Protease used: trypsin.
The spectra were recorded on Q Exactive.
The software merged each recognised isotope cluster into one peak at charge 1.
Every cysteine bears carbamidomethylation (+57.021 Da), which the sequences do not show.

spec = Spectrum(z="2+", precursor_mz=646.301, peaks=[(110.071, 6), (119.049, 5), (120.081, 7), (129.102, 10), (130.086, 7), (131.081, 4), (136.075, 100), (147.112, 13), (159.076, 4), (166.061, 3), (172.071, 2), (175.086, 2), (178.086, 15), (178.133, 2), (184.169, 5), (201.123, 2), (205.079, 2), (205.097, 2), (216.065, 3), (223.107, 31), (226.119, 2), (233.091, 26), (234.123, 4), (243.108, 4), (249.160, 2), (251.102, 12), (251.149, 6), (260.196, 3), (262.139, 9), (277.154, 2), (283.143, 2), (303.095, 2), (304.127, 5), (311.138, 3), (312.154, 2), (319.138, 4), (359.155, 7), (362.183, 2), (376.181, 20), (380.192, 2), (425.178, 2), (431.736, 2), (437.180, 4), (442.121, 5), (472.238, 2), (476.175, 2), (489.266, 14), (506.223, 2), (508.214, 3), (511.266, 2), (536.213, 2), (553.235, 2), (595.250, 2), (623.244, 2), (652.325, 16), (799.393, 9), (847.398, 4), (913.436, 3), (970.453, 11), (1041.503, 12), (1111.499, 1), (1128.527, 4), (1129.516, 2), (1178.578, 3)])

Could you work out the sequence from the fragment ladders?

The precursor sits at m/z 646.301 with charge 2+, so the neutral mass is 1290.587 Da.

y ladder, starting at 19.018 for water plus a proton, read from the C-terminus:
y1 147.112: +128.094 = K
y2 262.139: +115.027 = D
y3 376.181: +114.042 = N
y4 489.266: +113.085 = L/I
y5 652.325: +163.059 = Y
y6 799.393: +147.068 = F
y7 913.436: +114.043 = N
y8 970.453: +57.017 = G
y9 1041.503: +71.050 = A
y10 1128.527: +87.024 = S
Between the last y ion and the whole peptide (MH+): 163.07 = Y

YSAGNFYINDK, calculated mass 1290.588 Da, is the peptide that was matched. The steps do not tell L from I, so the letters chosen there are not shown by the ladders.

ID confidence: confident
Explained peaks: immonium F (120.081), y1-H2O (129.102), y1-NH3 (130.086), internal-SA-CO (131.081), immonium Y (136.075), y1 (147.112), internal-SA (159.076), internal-GN (172.071), a2 (223.107), b2-H2O (233.091), internal-AGN (243.108), internal-YI-CO (249.160), b2 (251.102), y2 (262.139), internal-YI (277.154), internal-FY-CO (283.143), b3-H2O (304.127), internal-FY (311.138), internal-GNF (319.138), y3-NH3 (359.155), y3 (376.181), internal-NFY (425.178), y4-NH3 (472.238), b5-NH3 (476.175), y4 (489.266), internal-YIND (506.223), b6-NH3 (623.244), y5 (652.325), y6 (799.393), y7 (913.436), y8 (970.453), y9 (1041.503), y10-NH3 (1111.499), y10 (1128.527)